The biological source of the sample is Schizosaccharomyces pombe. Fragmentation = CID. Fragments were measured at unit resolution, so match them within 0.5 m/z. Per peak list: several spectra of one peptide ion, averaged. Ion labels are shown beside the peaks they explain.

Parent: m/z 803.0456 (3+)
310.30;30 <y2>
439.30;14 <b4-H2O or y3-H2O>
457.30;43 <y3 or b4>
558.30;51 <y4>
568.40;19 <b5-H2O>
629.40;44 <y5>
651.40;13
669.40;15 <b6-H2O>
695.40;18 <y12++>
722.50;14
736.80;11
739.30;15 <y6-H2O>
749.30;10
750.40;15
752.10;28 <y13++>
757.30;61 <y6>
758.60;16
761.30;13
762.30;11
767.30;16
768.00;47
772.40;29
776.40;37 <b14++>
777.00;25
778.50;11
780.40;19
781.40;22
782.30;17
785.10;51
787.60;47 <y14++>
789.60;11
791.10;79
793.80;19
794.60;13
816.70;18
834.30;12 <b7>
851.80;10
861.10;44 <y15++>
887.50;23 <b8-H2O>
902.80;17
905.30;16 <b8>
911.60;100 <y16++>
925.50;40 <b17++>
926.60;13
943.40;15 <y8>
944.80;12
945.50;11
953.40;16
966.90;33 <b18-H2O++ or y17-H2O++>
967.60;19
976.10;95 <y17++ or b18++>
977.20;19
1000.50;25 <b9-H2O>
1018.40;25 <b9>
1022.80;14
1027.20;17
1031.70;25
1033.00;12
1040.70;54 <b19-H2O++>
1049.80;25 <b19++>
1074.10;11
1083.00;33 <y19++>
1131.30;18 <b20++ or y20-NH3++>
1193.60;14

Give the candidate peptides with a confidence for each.
* EITLETFALDDSESVQATM(+15.99)YK (confidence 99%)

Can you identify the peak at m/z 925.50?
The peak at m/z 925.50 is b17++: the first 17 residues (EITLETFALDDSESVQA), charge 2+.